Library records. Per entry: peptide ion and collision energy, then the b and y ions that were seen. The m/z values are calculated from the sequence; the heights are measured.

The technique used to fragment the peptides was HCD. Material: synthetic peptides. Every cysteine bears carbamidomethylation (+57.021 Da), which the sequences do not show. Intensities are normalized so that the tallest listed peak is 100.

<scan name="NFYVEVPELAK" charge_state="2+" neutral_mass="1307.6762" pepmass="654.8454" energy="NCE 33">
<mass>147.113 218.150 262.119 331.234 425.182 460.277 524.250 557.329 653.293 656.398 785.440 884.509 1047.572</mass>
<abundance>4.0 7.0 52.0 13.0 65.0 2.0 3.0 100.0 2.0 27.0 44.0 47.0 43.0</abundance>
<ann>"y1" "y2" "b2" "y3" "b3" "y4" "b4" "y5" "b5" "y6" "y7" "y8" "y9"</ann>
</scan>

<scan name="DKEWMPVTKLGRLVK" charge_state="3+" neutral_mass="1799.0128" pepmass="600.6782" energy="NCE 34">
<mass>147.113 187.090 244.129 246.181 343.240 345.649 359.265 373.172 394.176 407.287 457.811 507.345 555.872 559.251 572.388 621.392 685.472 690.292 714.431 721.385 778.953 787.344 813.567 827.461 886.413 914.615 1013.683 1110.736 1241.776</mass>
<abundance>34.0 1.0 33.0 5.0 4.0 1.0 2.0 31.0 5.0 9.0 15.0 4.0 100.0 7.0 34.0 34.0 44.0 19.0 27.0 1.0 35.0 1.0 16.0 1.0 3.0 27.0 4.0 30.0 2.0</abundance>
<ann>"y1" "b3++" "b2" "y2" "y6++" "b5++" "y3" "b3" "b6++" "y7++" "y8++" "y9++" "y10++" "b4" "y5" "y11++" "y6" "b5" "y12++" "b12++" "y13++" "b6" "y7" "b14++" "b7" "y8" "y9" "y10" "y11"</ann>
</scan>

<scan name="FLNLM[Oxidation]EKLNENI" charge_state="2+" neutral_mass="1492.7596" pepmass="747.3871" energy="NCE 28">
<mass>132.102 246.145 261.160 375.203 446.733 488.287 560.297 602.314 617.311 624.818 635.322 681.840 730.409 764.365 859.452 892.460 1005.544 1006.487 1119.587 1233.614 1248.629 1362.672</mass>
<abundance>12.0 52.0 84.0 100.0 3.0 20.0 12.0 5.0 12.0 23.0 16.0 14.0 24.0 12.0 41.0 7.0 29.0 73.0 62.0 65.0 38.0 10.0</abundance>
<ann>"y1" "y2" "b2" "b3" "b7++" "b4" "b9++" "y5" "y10++" "b10++" "b5" "b11++" "y6" "b6" "y7" "b7" "b8" "y8" "b9" "y10" "b10" "b11"</ann>
</scan>

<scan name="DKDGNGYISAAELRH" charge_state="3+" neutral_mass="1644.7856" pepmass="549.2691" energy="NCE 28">
<mass>156.077 213.135 244.129 312.178 313.174 348.693 359.156 375.656 392.209 425.262 448.751 475.714 530.283 554.305 558.793 587.242 625.342 644.326 696.379 701.839 745.865 750.305 783.411 863.389 896.495 950.421 1021.458</mass>
<abundance>42.2 2.2 11.1 4.4 17.8 17.8 8.9 8.9 42.2 22.2 15.6 11.1 2.2 33.3 4.4 15.6 55.6 11.1 37.8 33.3 15.6 57.8 100.0 13.3 13.3 6.7 4.4</abundance>
<ann>"y1" "y3++" "b2" "y2" "y5++" "y6++" "b3" "b7++" "y7++" "y3" "y8++" "b9++" "y9++" "y4" "y10++" "b6" "y5" "y12++" "y6" "y13++" "b14++" "b7" "y7" "b8" "y8" "b9" "b10"</ann>
</scan>

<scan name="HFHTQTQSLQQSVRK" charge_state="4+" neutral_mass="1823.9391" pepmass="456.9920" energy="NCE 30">
<mass>147.113 211.600 245.161 262.124 285.135 303.214 326.154 376.677 402.282 422.194 440.707 473.277 484.223 489.314 523.241 540.765 587.831 604.794 617.373 745.432 945.548</mass>
<abundance>21.9 7.3 6.2 5.2 10.4 9.4 19.8 17.7 18.8 17.7 28.1 31.2 100.0 86.5 7.3 7.3 43.8 8.3 94.8 45.8 21.9</abundance>
<ann>"y1" "b3++" "y4++" "b4++" "b2" "y2" "b5++" "b6++" "y3" "b3" "b7++" "y8++" "b8++" "y4" "b4" "b9++" "y10++" "b10++" "y5" "y6" "y8"</ann>
</scan>

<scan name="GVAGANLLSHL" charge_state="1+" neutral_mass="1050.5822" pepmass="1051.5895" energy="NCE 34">
<mass>157.097 228.134 269.161 285.156 356.193 469.277 470.236 582.361 583.320 696.404 767.441 783.436 824.462 895.500 920.495</mass>
<abundance>4.0 15.0 88.0 10.0 100.0 38.0 12.0 14.0 33.0 15.0 2.0 5.0 9.0 10.0 14.0</abundance>
<ann>"b2" "b3" "y2" "b4" "y3" "y4" "b6" "y5" "b7" "y6" "y7" "b9" "y8" "y9" "b10"</ann>
</scan>